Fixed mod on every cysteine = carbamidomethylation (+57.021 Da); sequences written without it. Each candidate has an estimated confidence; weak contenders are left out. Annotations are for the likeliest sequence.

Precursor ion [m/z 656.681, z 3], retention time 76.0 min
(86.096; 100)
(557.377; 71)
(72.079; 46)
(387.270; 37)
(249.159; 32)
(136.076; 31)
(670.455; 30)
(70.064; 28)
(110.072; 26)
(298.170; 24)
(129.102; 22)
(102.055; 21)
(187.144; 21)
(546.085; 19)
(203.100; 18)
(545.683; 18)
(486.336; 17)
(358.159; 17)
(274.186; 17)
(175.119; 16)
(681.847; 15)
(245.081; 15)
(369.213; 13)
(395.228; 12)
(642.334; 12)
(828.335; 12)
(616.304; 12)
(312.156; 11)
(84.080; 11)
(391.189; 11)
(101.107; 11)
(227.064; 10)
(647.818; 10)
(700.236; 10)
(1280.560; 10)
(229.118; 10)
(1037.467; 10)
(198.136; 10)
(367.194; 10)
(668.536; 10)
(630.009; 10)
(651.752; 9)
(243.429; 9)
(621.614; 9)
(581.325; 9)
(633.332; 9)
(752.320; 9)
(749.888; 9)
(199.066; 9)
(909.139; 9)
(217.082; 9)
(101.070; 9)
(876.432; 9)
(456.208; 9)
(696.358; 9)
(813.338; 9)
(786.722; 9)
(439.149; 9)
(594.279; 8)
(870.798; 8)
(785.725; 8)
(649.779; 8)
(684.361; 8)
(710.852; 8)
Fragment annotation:
175.12: y1
274.19: y2
387.27: y3
486.34: y4
557.38: y5
670.46: y6
245.08: b2
358.16: b3
649.78: b11(2+)
227.06: b2-H2O
581.33: b5-H2O
696.36: b6-H2O
1037.47: b9-H2O
1280.56: b11-H2O
102.06: a1
217.08: a2
229.12: int. DL
456.21: int. KDPD
70.06: imm. P
72.08: imm. V
84.08: imm. K-NH3
86.10: imm. L/I
101.07: imm. Q
101.11: imm. K
Top hit: EDLIKDPDEDQLAVLVR
Posterior probability: 99%
PTMs: none; Elemental formula: C85H142N22O31; Monoisotopic mass: 1967.0211 Da; Backbone bonds with an ion: 8 of 16; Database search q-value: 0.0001; Source protein: CBS domain-containing protein (HFX_0056, I3R0N9); Location: 56-72; Observed mass: 1967.021 Da; Stretches of unproven order: E1-D2, I4-Q11

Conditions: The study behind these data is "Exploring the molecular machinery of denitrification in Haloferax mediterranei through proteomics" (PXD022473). Organism: Haloferax mediterranei ATCC 33500. The sample: strain: R-4 (ATCC 33500); material: membrane fraction (detergent micelles); genotype: wild type; treatment: anaerobic with 50 mM nitrate (denitrifying); time: 6 days anaerobic incubation; medium: 20% salt water with 0.5% yeast extract; extract: Triton X-100 solubilised membrane proteins; method: reversed-phase peptide LC, positive ESI QTOF, Auto MS/MS. Proteins were cut into peptides with trypsin. How were the ions fragmented? By CID.